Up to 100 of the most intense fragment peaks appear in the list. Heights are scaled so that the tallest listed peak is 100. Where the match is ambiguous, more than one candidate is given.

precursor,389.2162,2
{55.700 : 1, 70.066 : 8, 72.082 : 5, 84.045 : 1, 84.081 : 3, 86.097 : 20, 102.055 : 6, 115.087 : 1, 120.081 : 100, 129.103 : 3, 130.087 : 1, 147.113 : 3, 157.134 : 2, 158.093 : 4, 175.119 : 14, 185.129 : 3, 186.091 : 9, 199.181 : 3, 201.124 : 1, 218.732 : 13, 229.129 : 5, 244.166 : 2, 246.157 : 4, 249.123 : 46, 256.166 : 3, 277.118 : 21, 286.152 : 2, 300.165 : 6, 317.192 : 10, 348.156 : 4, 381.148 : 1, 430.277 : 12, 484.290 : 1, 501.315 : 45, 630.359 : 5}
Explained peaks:
175.119	y1
246.157	y2
317.192	y3
430.277	y4
501.315	y5
630.359	y6
277.118	b2
348.156	b3
158.093	y1-NH3
229.129	y2-NH3
300.165	y3-NH3
484.290	y5-NH3
249.123	a2
157.134	internal AL-CO
185.129	internal AL
256.166	internal ALA
84.045	Imm-E-H2O
86.097	Imm-L/I
102.055	Imm-E
120.081	Imm-F
Assignment: FEALAAR
Certainty: near certain
Modified residues: none; Elemental formula: C35H56N10O10; Monoisotopic mass: 776.4181 Da; Backbone bonds with an ion: 6 of 6; Precursor neutral mass: 776.418 Da; Stretches of unproven order: none

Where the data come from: The sample derives from Drosophila melanogaster. Experimental condition: material: flight muscle. Proteins were proteolysed with trypsin. MS instrument: Q Exactive HF | fragmentation: HCD.